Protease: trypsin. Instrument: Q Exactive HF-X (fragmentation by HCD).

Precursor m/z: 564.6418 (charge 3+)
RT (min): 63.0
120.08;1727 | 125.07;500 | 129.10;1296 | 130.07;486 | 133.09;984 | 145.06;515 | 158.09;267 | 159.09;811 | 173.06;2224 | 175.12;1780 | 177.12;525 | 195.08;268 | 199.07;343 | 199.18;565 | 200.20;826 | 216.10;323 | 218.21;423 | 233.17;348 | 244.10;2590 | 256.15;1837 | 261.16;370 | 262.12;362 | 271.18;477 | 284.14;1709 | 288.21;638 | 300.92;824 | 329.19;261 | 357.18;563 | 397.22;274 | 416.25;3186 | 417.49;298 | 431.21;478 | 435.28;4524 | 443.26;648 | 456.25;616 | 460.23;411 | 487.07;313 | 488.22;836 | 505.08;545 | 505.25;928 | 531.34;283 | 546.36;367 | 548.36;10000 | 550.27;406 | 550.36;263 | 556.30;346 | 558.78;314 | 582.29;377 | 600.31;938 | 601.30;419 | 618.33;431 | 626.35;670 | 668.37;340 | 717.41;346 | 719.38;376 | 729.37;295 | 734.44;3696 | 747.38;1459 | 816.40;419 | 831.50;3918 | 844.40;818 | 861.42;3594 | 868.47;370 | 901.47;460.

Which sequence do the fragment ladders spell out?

The neutral mass of the precursor (m/z 564.6418, 3+) is 1690.904 Da.

Reading from the C-terminal end, the y series starts at water plus a proton (19.018):
y1 175.12: +156.10 = R
y2 288.21: +113.09 = L/I
y3 435.28: +147.07 = F
y4 548.36: +113.08 = L/I
y5 734.44: +186.08 = W
y6 831.50: +97.06 = P
Going from the last y ion to the whole peptide (MH+): 860.41 = a gap, left open

b series read N-terminus first; origin at a proton (1.007):
b2 173.06: +172.05 = possibly D + G
b3 244.10: +71.04 = A
b4 357.18: +113.08 = L/I
b6 600.31: +243.13 = possibly D + K, or R + S
b7 747.38: +147.07 = F
b8 861.42: +114.04 = N

Sequence with mass gaps: [172.05]AL[243.13]FNPWLFLR. Each L may be isoleucine.

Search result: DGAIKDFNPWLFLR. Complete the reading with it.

DG weighs 172.048, for the gap of 172.05.
KD weighs 243.122, for the gap of 243.13.
The whole peptide comes to 1690.883 Da, against 1690.904 measured.

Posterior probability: 99%
Peak identities: 120.08 immonium F; 145.06 a2; 158.09 y1-17; 159.09 immonium W; 173.06 b2; 175.12 y1; 216.10 a3; 233.17 internal LF-28; 244.10 b3; 256.15 internal PW-28; 261.16 internal LF; 262.12 internal FN; 271.18 y2-17; 284.14 internal PW; 288.21 y2; 329.19 a4; 357.18 b4; 416.25 y6(2+); 431.21 b8(2+); 435.28 y3; 505.25 internal KDFN; 531.34 y4-17; 548.36 y4; 582.29 b6-18; 600.31 b6; 668.37 y10(2+); 717.41 y5-17; 719.38 a7; 729.37 b7-18; 734.44 y5; 747.38 b7; 831.50 y6; 844.40 b8-17; 861.42 b8